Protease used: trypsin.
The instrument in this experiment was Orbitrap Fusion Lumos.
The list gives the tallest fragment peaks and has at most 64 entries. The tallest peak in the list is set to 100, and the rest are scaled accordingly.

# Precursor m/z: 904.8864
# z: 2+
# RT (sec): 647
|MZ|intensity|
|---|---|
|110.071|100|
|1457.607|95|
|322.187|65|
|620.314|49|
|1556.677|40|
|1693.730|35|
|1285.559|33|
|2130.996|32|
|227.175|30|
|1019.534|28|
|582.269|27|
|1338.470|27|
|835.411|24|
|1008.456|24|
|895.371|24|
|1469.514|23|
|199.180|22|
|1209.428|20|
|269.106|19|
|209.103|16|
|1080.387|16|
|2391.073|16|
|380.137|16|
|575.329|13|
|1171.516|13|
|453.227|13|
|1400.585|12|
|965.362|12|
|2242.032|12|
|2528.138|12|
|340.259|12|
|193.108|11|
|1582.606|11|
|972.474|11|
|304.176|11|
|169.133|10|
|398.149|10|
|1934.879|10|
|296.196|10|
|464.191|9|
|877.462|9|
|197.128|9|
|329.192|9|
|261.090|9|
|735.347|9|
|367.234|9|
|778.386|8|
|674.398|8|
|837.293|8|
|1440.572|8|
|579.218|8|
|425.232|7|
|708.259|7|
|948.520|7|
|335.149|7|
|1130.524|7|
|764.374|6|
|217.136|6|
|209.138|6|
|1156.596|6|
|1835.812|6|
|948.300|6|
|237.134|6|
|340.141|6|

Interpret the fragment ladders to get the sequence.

Precursor neutral mass is 1807.758 Da (m/z 904.8864, charge state 2+).

y ions read from the C-terminal end; the starting point is water plus a proton (19.018):
y2 335.149: +316.131 = a gap, perhaps C(+57.02) + R
y3 464.191: +129.042 = E
y4 579.218: +115.027 = D
y5 708.259: +129.041 = E
y7 965.362: +257.103 = a gap, perhaps A + W, or C(+57.02) + P, or E + Q
y8 1080.387: +115.025 = D
y9 1209.428: +129.041 = E
y10 1338.470: +129.042 = E
y11 1469.514: +131.044 = M
y12 1582.606: +113.092 = L/I
Difference between MH+ and the last y ion: 226.16 = a mass that would fit L/I + L/I

From the N-terminus, the b series, with one proton (1.007) as its origin:
b2 227.175: +226.168 = a mass that would fit L/I + L/I
b3 340.259: +113.084 = L/I
b ion 972.474: +632.215 = a gap, left open

Given the precursor mass, the b ion at 972.474 and the y ion at 965.362 break bonds that are 128.06 apart: Q
Given the precursor mass, the b ion at 972.474 and the y ion at 708.259 break bonds that are 129.04 apart: E

These steps get as far as (226.168 Da)LMEEDQEEDE(316.131 Da), leaving the gaps open. Any L could be I.

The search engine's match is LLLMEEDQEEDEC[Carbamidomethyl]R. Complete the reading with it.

226.168 = LL (calculated 226.168)
316.131 = C[Carbamidomethyl]R (calculated 316.132)
Peptide mass: 1807.760 Da (calculated).

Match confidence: confident
Assignments:
* 199.18 = a2
* 227.18 = b2
* 335.15 = y2
* 340.26 = b3
* 464.19 = y3
* 579.22 = y4
* 708.26 = y5
* 965.36 = y7
* 972.47 = b8
* 1080.39 = y8
* 1209.43 = y9
* 1338.47 = y10
* 1457.61 = b12-17
* 1469.51 = y11
* 1582.61 = y12